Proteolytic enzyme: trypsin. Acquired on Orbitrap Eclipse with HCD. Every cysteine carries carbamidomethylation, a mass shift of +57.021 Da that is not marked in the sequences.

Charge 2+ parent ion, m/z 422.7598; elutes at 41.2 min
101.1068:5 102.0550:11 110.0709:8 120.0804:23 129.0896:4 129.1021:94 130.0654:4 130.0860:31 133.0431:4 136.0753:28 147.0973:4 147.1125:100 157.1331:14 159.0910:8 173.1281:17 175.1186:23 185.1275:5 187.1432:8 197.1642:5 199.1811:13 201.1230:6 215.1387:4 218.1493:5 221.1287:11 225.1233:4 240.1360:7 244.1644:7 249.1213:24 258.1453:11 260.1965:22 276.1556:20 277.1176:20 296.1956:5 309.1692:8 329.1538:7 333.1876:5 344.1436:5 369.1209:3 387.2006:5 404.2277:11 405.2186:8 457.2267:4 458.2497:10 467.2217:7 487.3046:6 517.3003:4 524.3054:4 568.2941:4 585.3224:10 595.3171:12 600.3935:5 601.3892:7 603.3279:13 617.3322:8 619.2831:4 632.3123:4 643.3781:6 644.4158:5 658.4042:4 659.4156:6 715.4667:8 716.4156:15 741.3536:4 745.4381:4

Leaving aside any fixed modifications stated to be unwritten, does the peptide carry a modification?
Negative.

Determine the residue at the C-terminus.
K, that is, lysine.

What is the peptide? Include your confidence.
* KLLDDIK: 95%

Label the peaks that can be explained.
{"y1": 147.1125, "y1-H2O": 129.1021, "y1-NH3": 130.0860, "y2": 260.1965, "y6": 716.4156, "y5": 603.3279, "b5": 585.3224, "int. LDD": 344.1436, "a1": 101.1068, "int. LLDD": 457.2267, "b5-NH3": 568.2941}

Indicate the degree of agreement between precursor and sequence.
Calculated m/z: 422.7606; error: -1.8 ppm.

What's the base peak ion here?
m/z 147.1125 is y1: the last residue (K), charge 1+.

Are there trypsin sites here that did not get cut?
missed=1; after K1.